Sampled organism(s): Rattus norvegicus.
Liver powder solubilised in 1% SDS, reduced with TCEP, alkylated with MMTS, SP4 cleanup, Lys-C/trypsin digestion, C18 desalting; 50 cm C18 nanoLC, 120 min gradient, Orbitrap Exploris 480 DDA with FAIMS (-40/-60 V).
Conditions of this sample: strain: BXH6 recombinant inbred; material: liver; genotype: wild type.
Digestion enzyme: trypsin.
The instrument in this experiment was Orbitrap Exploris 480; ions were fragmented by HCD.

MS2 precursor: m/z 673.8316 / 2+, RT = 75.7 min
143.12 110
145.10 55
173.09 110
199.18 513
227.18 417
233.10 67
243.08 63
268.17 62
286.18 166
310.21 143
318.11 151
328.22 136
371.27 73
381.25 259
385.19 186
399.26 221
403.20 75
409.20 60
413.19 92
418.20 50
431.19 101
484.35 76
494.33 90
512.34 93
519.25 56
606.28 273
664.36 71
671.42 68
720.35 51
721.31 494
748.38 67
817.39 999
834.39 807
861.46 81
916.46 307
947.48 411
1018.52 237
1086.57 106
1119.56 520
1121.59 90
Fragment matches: [(817.39, "y8"), (916.46, "y9"), (318.11, "b3"), (310.21, "int(IVP)"), (1086.57, "y11"), (431.19, "b4"), (413.19, "b4-18"), (403.20, "a4"), (233.10, "a2"), (243.08, "b2-18"), (409.20, "y8^2")]
Proposed peptide: EMGIVPSWGGASR
Est. probability: 90%
Other contenders: none
PTMs: none
Chemical formula: C58H91N17O18S
Calculated monoisotopic mass: 1345.6449 Da
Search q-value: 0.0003
Protein: Ethylmalonyl-CoA decarboxylase (Echdc1, Q6AYG5)
Species: Rattus norvegicus
Observed mass: 1345.649 Da
Apparently also in the isolation window: LLTAILDSTERN (2+, m/z 673.37): b2 227.18, b3 328.22, b4 399.26, y3 418.20, b5 512.34, y4 519.25, y5 606.28, y6 721.31, y7 834.39, y8 947.48, y9 1018.52, y10 1119.56